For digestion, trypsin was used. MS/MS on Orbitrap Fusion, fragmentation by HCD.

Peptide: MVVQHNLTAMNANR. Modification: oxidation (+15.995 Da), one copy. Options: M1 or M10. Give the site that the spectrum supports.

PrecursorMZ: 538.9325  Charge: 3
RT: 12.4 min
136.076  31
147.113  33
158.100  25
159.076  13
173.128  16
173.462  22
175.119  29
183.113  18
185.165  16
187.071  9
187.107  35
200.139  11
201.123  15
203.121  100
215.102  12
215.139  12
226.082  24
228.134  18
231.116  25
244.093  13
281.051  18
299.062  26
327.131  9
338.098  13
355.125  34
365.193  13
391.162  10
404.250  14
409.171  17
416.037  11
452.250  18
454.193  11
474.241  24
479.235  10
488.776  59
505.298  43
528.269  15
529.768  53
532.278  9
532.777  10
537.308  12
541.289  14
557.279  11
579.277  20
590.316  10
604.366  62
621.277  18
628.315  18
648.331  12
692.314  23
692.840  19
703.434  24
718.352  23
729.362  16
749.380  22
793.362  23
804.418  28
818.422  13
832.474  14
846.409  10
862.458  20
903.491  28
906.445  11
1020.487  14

Evidence: b(2) at 231.116, y(6) at 692.314 and y(7) at 793.362. Fits M10. Does not fit M1. MVVQHNLTAM[Oxidation]NANR, modified at M10.

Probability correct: 90%
Other candidates: MVVQHNLTAMNSNR (confidence 10%)
Ion assignments, assuming the first: y(1) 175.119; y(4) 474.241; y(5) 621.277; y(6) 692.314; y(7) 793.362; y(8) 906.445; y(9) 1020.487; y(10)²⁺ 579.277; y(12)²⁺ 692.840; b(2) 231.116; y(5)-CH4SO 557.279; y(6)-CH4SO 628.315; y(7)-CH4SO 729.362; b(7)-H2O 804.418; a(2) 203.121; internal-VQH 365.193; internal-VQHN 479.235